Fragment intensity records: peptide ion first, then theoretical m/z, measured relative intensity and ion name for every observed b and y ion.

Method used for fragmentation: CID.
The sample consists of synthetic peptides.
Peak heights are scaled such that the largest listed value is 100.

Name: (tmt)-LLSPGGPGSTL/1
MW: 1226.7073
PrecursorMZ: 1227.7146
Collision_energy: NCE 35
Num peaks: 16
343.254 3 b1
456.338 28 b2
474.256 12 y5
531.277 8 y6
543.370 70 b3
588.299 3 y7
640.423 3 b4
685.352 100 y8
697.445 21 b5
754.466 52 b6
772.384 28 y9
851.519 2 b7
885.468 7 y10
908.540 15 b8
995.572 38 b9
1096.620 41 b10

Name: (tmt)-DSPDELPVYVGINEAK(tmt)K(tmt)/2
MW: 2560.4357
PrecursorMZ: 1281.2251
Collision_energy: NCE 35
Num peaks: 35
376.276 2 y1
432.229 4 b2
644.309 49 b4
658.919 1 y8(2+)
733.534 9 y2
740.450 2 y9(2+)
773.352 46 b5
804.571 16 y3
838.511 18 y11(2+)
886.436 51 b6
895.053 10 y12(2+)
933.613 8 y4
959.574 11 y13(2+)
983.488 6 b7
1017.088 5 y14(2+)
1047.656 17 y5
1065.614 13 y15(2+)
1082.557 22 b8
1093.591 5 b16(2+)
1109.130 34 y16(2+)
1160.740 7 y6
1217.762 88 y7
1245.620 24 b9
1316.830 24 y8
1344.688 31 b10
1401.710 6 b11
1479.894 28 y9
1514.794 9 b12
1578.962 5 y10
1628.837 5 b13
1676.015 100 y11
1757.880 9 b14
1789.099 17 y12
1828.917 4 b15
1918.141 29 y13

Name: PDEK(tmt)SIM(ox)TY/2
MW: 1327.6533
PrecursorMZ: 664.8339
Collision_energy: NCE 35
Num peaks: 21
213.087 4 b2
283.129 8 y2
342.130 9 b3
350.197 8 b4(2+)
393.713 5 b5(2+)
430.164 31 y3
450.255 15 b6(2+)
523.773 66 b7(2+)
543.248 12 y4
558.794 6 y7(2+)
574.297 70 b8(2+)
616.307 5 y8(2+)
630.280 6 y5
699.387 47 b4
786.419 17 b5
899.504 100 b6
987.538 5 y6
1046.539 8 b7
1116.581 4 y7
1147.587 3 b8
1231.608 2 y8

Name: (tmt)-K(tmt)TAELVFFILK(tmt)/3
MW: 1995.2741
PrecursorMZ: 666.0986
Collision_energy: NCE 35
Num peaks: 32
294.218 2 b1(2+)
301.726 1 y3(2+)
344.742 2 b2(2+)
375.260 3 y4(2+)
376.276 49 y1
380.260 4 b3(2+)
444.781 31 b4(2+)
448.794 2 y5(2+)
489.360 71 y2
498.328 2 y6(2+)
501.323 42 b5(2+)
550.858 76 b6(2+)
554.870 4 y7(2+)
587.428 9 b1
602.444 57 y3
619.392 5 y8(2+)
624.392 100 b7(2+)
654.910 7 y9(2+)
688.476 4 b2
697.926 71 b8(2+)
705.434 1 y10(2+)
749.512 40 y4
754.468 56 b9(2+)
759.513 3 b3
811.010 17 b10(2+)
888.555 3 b4
896.581 37 y5
995.649 6 y6
1001.640 4 b5
1100.708 9 b6
1108.733 3 y7
1247.776 4 b7

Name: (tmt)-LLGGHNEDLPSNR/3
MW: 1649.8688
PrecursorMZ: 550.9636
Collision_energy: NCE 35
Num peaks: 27
175.119 2 y1
237.127 2 y4(2+)
343.254 3 b1
354.224 39 b5(2+)
376.194 6 y3
411.245 48 b6(2+)
456.338 8 b2
472.725 4 y8(2+)
473.247 91 y4
475.766 65 b7(2+)
513.360 5 b3
533.280 100 b8(2+)
541.255 6 y9(2+)
569.765 4 y10(2+)
570.381 34 b4
586.331 51 y5
589.822 29 b9(2+)
598.276 1 y11(2+)
638.348 3 b10(2+)
654.818 3 y12(2+)
681.864 3 b11(2+)
701.358 37 y6
707.440 19 b5
738.886 3 b12(2+)
830.400 20 y7
944.443 18 y8
1178.637 1 b9

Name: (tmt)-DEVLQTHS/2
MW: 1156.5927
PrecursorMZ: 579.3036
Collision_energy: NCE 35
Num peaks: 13
243.109 25 y2
344.156 24 y3
345.197 55 b1
472.215 6 y4
474.240 13 b2
526.782 98 b7(2+)
573.308 18 b3
585.299 1 y5
684.367 5 y6
686.392 35 b4
813.410 30 y7
814.451 87 b5
915.498 100 b6

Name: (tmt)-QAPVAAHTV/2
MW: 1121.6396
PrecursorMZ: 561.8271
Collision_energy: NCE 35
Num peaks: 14
219.134 2 y2
356.193 8 y3
358.229 3 b1
427.230 3 y4
429.266 6 b2
452.764 53 b7(2+)
498.267 4 y5
503.288 100 b8(2+)
625.387 10 b4
694.388 2 y7
696.424 19 b5
765.425 2 y8
767.461 71 b6
904.520 4 b7